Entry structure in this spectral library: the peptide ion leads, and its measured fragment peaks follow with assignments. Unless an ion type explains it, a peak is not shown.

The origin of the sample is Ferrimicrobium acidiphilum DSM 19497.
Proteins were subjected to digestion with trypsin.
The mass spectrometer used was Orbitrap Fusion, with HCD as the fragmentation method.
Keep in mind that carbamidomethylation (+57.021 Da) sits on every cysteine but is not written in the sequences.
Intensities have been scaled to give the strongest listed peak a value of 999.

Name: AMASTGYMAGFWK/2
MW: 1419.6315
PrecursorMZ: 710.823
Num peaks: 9
136.0754 642 imm Y
147.1126 288 y1+
175.0896 745 a2+
203.0838 597 b2+
608.3212 431 y5+
959.4538 893 y8+
1060.4937 563 y9+
1147.5272 767 y10+
1218.5613 999 y11+
Match confidence: 0.99

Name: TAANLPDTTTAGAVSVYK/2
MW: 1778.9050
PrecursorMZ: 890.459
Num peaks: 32
145.0968 32 a2+
173.0916 72 b2+
186.0870 38 internal AN
200.1395 22 internal NL-CO
228.1339 20 internal NL
244.1290 54 b3+
257.1227 16 internal AAN
299.1730 21 internal ANL
310.1760 42 y2+
330.1746 19 a4+
340.1579 17 b4-H2O+
341.1462 20 b4-NH3+
358.1724 132 b4+
370.2086 24 internal AANL
443.2617 82 a5+
453.2452 55 b5-H2O+
454.2313 92 b5-NH3+
471.2567 184 b5+
496.2751 53 y4+
595.3455 27 y5+
646.3238 16 y13-H2O++
655.3369 72 y13++
711.8802 24 y14++
723.4044 56 y7+
794.4398 35 y8+
895.4919 61 y9+
996.5304 39 y10+
1097.5874 79 y11+
1212.6085 44 y12+
1291.6615 46 y13-H2O+
1309.6648 999 y13+
1422.7484 51 y14+
Match confidence: 0.99

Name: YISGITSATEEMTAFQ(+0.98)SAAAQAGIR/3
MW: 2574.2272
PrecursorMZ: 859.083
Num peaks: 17
175.1183 205 y1+
249.1601 390 a2+
277.1521 271 b2+
345.2261 197 y3+
416.2586 254 y4+
534.2969 332 b5+
544.3187 271 y5+
615.3590 662 y6+
635.3504 206 b6+
686.3945 763 y7+
757.4319 261 y8+
844.4714 869 y9+
973.5137 999 y10+
1120.5851 863 y11+
1141.5564 421 y23-NH3++
1152.5394 439 b11+
1191.6287 244 y12+
Match confidence: 0.95

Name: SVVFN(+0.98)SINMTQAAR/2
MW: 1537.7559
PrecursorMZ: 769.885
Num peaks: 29
159.1120 153 a2+
175.1185 39 y1+
187.1071 364 b2+
219.1480 72 internal VF-CO
228.1339 21 internal IN
246.1555 39 y2+
247.1437 37 internal VF
286.1758 309 b3+
317.1925 48 y3+
405.2528 21 a4+
433.2453 39 b4+
445.2544 31 y4+
546.3008 107 y5+
553.7681 44 y10++
618.2979 46 y11-H2O++
618.7924 50 y11-NH3++
627.3019 554 y11++
667.8307 34 y12-H2O++
676.8364 127 y12++
677.3399 134 y6+
791.3831 290 y7+
904.4673 249 y8+
991.4998 158 y9+
1088.5162 42 y10-H2O+
1089.4946 50 y10-NH3+
1106.5275 999 y10+
1235.5785 46 y11-H2O+
1253.5950 807 y11+
1352.6621 156 y12+
Match confidence: 0.99